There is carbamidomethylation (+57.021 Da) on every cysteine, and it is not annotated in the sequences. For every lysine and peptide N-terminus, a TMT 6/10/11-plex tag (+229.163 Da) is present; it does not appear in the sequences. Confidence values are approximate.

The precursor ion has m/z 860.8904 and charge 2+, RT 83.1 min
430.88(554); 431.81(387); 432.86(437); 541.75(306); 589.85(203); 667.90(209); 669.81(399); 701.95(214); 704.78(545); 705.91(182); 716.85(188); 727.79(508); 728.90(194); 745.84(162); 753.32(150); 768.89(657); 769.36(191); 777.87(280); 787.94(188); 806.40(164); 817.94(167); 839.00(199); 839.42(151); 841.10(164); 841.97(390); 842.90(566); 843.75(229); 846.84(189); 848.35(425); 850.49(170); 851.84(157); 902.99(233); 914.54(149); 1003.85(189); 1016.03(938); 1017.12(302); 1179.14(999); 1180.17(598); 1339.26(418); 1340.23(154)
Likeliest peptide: TWAEADLYCSEF [speculative]
Observed mass: 1719.766 Da
Explained peaks:
430.88(554) [none]; 431.81(387) [none]; 432.86(437) [none]; 541.75(306) [y4]; 589.85(203) [none]; 667.90(209) [none]; 669.81(399) [none]; 701.95(214) [none]; 704.78(545) [y5]; 705.91(182) [y5+i]; 716.85(188) [none]; 727.79(508) [none]; 728.90(194) [none]; 745.84(162) [none]; 753.32(150) [none]; 768.89(657) [none]; 769.36(191) [none]; 777.87(280) [none]; 787.94(188) [b5]; 806.40(164) [none]; 817.94(167) [y6]; 839.00(199) [none]; 839.42(151) [none]; 841.10(164) [none]; 841.97(390) [none]; 842.90(566) [none]; 843.75(229) [none]; 846.84(189) [none]; 848.35(425) [none]; 850.49(170) [none]; 851.84(157) [prec-H2O(2+)]; 902.99(233) [b6]; 914.54(149) [none]; 1003.85(189) [none]; 1016.03(938) [b7]; 1017.12(302) [b7+i]; 1179.14(999) [b8]; 1180.17(598) [b8+i]; 1339.26(418) [b9]; 1340.23(154) [b9+i]

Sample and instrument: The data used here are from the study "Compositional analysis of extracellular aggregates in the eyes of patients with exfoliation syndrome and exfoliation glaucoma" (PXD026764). The origin of the sample is Homo sapiens. Conditions of this sample: material: lens capsule; fraction: 17% acetonitrile elution step. Protease used: trypsin. For these measurements the instrument was Orbitrap Fusion and fragmentation was done by CID. MS2 resolution: low (0.5 m/z tolerance).